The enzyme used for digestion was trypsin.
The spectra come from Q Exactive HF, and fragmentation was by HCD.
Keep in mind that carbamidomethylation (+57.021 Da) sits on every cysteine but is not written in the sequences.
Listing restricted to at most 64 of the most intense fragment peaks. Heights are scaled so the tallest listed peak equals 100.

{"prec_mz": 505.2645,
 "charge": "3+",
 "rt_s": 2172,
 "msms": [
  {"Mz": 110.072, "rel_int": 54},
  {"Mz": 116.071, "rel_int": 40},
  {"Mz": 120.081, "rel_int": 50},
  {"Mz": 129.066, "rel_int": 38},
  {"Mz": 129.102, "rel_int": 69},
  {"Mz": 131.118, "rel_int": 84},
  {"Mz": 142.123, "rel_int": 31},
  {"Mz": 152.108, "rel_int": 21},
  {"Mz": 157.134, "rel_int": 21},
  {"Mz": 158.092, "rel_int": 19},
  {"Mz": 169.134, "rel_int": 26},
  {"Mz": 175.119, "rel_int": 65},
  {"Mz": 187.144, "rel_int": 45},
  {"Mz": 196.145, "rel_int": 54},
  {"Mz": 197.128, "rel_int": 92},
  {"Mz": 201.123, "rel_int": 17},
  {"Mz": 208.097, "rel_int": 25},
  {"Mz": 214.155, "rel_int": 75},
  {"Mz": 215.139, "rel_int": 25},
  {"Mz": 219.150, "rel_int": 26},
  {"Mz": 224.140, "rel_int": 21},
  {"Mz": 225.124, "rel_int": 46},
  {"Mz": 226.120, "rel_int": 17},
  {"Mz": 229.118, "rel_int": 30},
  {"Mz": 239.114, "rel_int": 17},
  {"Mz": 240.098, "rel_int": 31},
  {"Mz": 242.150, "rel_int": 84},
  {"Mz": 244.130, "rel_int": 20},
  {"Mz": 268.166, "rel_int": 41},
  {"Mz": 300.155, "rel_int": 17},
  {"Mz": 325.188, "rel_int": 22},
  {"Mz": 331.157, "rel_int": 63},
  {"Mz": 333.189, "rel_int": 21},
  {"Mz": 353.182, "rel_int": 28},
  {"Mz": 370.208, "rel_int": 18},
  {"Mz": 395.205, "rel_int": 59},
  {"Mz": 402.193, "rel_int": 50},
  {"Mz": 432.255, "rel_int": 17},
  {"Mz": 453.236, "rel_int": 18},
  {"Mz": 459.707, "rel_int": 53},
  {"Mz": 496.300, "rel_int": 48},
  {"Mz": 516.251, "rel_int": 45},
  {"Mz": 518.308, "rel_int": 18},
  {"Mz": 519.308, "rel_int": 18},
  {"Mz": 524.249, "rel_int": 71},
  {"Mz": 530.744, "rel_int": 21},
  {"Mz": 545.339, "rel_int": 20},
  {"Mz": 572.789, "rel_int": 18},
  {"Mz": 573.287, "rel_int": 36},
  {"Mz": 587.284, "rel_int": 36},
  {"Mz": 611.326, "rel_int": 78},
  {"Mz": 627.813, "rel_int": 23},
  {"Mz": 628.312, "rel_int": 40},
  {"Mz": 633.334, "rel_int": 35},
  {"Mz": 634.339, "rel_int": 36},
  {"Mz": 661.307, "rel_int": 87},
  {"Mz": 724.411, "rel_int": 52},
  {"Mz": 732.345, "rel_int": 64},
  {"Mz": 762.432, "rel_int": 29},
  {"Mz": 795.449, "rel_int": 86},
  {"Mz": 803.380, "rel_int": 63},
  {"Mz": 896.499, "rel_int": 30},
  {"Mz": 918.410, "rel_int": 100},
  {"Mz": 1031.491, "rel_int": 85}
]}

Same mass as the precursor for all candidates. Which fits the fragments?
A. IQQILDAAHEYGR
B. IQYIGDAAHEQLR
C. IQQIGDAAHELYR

Answer: A
Looking at matched b and y ions, we get 15 for A, 2 for B and 6 for C.

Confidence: 0.99
Ion assignments: {"Imm-H": 110.072, "y1-NH3": 158.092, "y1": 175.119, "internal-LD-CO": 201.123, "a2": 214.155, "b2-H2O": 224.140, "b2-NH3": 225.124, "internal-LD": 229.118, "b2": 242.150, "internal-LDA": 300.155, "y5++": 331.157, "b3-NH3": 353.182, "b3": 370.208, "y3": 395.205, "y7++": 402.193, "y8++": 459.707, "y9++": 516.251, "y4": 524.249, "y10++": 572.789, "y11-H2O++": 627.813, "y11-NH3++": 628.312, "y5": 661.307, "y6": 732.345, "y7": 803.380, "y8": 918.410, "y9": 1031.491}
Looks chimeric with: LTALDALHR, charge 2, m/z 505.29; its peaks: b2 215.139, y4 496.300, y5 611.326, y6 724.411, y7 795.449, y8 896.499